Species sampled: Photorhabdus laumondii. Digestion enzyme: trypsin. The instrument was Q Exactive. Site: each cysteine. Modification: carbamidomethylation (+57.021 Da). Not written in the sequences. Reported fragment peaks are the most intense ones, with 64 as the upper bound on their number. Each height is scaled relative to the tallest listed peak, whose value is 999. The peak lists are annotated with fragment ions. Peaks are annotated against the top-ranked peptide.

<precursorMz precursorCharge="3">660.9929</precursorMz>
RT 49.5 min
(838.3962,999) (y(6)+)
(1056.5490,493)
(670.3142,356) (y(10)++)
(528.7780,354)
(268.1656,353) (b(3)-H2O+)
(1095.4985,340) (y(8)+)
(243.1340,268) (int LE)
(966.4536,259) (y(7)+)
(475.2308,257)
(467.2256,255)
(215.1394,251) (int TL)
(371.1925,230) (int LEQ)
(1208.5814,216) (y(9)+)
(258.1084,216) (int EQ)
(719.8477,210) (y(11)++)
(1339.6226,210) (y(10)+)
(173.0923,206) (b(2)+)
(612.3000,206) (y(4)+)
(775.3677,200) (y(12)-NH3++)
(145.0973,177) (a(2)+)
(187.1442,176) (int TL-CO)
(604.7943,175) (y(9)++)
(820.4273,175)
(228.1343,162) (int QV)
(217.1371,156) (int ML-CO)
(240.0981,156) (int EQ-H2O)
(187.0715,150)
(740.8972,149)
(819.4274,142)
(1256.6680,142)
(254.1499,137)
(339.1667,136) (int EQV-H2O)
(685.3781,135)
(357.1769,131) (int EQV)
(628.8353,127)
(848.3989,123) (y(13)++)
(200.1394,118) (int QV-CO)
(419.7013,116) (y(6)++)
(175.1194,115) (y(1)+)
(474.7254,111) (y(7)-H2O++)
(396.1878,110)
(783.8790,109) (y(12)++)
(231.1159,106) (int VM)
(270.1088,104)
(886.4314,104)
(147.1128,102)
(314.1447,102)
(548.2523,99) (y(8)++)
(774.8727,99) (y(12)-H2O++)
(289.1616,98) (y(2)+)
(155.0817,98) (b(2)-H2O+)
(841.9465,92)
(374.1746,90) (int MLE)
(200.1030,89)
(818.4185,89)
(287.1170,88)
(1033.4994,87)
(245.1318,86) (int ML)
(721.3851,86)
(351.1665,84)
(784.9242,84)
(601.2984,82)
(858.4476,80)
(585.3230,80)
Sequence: ATLEQVMLEQPEHWNR (prob. 99%)
Backbone bonds with an ion: 12 of 15
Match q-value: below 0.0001
Organism: Photorhabdus laumondii
Measured neutral mass: 1979.957 Da
Order taken from the database: A1-T2, P11-E12, H13-W14
Likely also present: EGINAQISLPTHNLEAFK (3+, m/z 661.35): y(1)+ 147.1128, b(2)+ 187.0715, y(6)+ 721.3851, y(7)+ 858.4476, y(9)+ 1056.5490, y(11)+ 1256.6680